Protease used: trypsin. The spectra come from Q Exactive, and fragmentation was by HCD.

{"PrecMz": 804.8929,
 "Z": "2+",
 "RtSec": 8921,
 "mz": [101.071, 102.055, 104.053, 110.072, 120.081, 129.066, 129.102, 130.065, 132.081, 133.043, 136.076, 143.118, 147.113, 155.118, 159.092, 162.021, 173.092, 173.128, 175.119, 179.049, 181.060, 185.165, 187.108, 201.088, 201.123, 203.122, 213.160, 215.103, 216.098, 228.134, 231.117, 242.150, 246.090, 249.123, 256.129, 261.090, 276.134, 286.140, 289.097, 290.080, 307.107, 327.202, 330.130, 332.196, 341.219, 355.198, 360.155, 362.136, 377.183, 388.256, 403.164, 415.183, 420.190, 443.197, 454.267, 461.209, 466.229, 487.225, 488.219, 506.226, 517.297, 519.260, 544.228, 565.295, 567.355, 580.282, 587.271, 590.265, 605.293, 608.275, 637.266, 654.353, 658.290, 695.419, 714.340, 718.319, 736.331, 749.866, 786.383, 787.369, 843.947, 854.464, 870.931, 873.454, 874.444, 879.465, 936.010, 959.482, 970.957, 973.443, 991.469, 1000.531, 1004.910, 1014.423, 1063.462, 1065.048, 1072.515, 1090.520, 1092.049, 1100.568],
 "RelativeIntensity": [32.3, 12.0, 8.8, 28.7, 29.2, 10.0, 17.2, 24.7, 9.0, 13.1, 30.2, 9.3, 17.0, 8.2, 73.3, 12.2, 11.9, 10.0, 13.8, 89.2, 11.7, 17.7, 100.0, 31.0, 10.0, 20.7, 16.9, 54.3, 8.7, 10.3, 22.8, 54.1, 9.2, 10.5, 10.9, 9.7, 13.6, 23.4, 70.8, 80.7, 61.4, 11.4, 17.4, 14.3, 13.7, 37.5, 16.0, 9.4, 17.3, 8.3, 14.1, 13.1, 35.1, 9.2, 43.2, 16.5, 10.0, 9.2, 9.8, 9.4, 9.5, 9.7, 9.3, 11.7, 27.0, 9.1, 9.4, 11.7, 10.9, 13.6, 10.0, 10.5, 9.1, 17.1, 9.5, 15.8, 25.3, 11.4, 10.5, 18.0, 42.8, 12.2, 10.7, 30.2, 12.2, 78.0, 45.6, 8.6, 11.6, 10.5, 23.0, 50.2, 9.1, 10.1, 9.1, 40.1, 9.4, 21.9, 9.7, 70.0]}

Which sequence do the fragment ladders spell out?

The precursor at m/z 804.8929, charge 2+, has a neutral mass of 1607.771 Da.

For the y series, read from the C-terminus and start from water plus a proton (19.018):
y1 179.049: +160.031 = C(+57.02)
y2 307.107: +128.058 = Q
y3 420.190: +113.083 = L/I
y4 519.260: +99.070 = V
y? 873.454: +354.194 = unidentified residues
Step from the last y ion to MH+: 735.32 = unidentified residues

b ladder as read from the N-terminus, with a proton (1.007) as the base:
b2 231.117: +230.110 = possibly E + T, or M + V
b3 360.155: +129.038 = E
b4 461.209: +101.054 = T
b5 608.275: +147.066 = F
b6 736.331: +128.056 = Q
b? 991.469: +255.138 = unidentified residues
b? 1090.520: +99.051 = V

From these steps alone: <gap 230.110>ETFQ<gap 255.138>VVLQC(+57.02). L = Leu or Ile.

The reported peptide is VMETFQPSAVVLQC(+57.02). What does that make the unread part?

230.110 Da is VM, whose residues add up to 230.109.
255.138 Da is PSA, whose residues add up to 255.122.
Calculated mass 1607.769 Da; observed 1607.771 Da.

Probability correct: 99%
Matched peaks: 101.07: Imm-Q, 102.06: Imm-E, 104.05: Imm-M, 120.08: Imm-F, 133.04: Imm-C(cam), 179.05: y1, 203.12: a2, 231.12: b2, 256.13: PSA internal, 289.10: y2-18, 290.08: y2-17, 307.11: y2, 341.22: VLQ internal, 355.20: PSAV internal, 360.16: b3, 362.14: MET internal, 377.18: TFQ internal, 403.16: y3-17, 420.19: y3, 443.20: b4-18, 454.27: PSAVV internal, 461.21: b4, 506.23: ETFQ internal, 519.26: y4, 567.36: PSAVVL internal, 580.28: a5, 590.27: b5-18, 608.28: b5, 718.32: b6-18, 736.33: b6, 873.45: y8, 973.44: b9-18, 991.47: b9, 1072.52: b10-18, 1090.52: b10